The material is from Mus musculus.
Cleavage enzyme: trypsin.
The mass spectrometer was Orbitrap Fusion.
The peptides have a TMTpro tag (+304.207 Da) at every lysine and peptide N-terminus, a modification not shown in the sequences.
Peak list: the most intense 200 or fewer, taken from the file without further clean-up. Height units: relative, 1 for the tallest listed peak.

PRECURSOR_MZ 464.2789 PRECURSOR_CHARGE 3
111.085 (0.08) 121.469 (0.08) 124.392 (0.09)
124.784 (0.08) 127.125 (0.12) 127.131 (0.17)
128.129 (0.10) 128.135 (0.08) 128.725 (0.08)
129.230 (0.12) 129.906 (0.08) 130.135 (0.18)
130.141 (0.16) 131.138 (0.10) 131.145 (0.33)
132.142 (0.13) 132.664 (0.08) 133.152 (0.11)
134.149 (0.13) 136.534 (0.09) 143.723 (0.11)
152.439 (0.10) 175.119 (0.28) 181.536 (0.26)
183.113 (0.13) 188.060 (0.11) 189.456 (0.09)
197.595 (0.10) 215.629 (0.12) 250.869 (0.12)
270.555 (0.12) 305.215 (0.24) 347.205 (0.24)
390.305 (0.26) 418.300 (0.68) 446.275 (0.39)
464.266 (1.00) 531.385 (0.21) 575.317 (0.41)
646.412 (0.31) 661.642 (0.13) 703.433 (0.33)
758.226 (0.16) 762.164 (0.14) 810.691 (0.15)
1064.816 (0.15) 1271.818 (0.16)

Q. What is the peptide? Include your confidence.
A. LLDGLEVTAR
Chance of being right: 99%

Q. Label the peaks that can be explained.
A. 127.125 -> reporter ion; 127.131 -> reporter ion; 128.129 -> reporter ion; 128.135 -> reporter ion; 130.135 -> reporter ion; 130.141 -> reporter ion; 131.138 -> reporter ion; 131.145 -> reporter ion; 132.142 -> reporter ion; 133.152 -> reporter ion; 134.149 -> reporter ion; 175.119 -> y1; 305.215 -> tag ion; 347.205 -> y3; 390.305 -> a1; 418.300 -> b1; 446.275 -> y4; 531.385 -> b2; 575.317 -> y5; 646.412 -> b3; 703.433 -> b4

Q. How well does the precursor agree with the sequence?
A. The computed m/z is 464.2790; the error is therefore -0.3 ppm.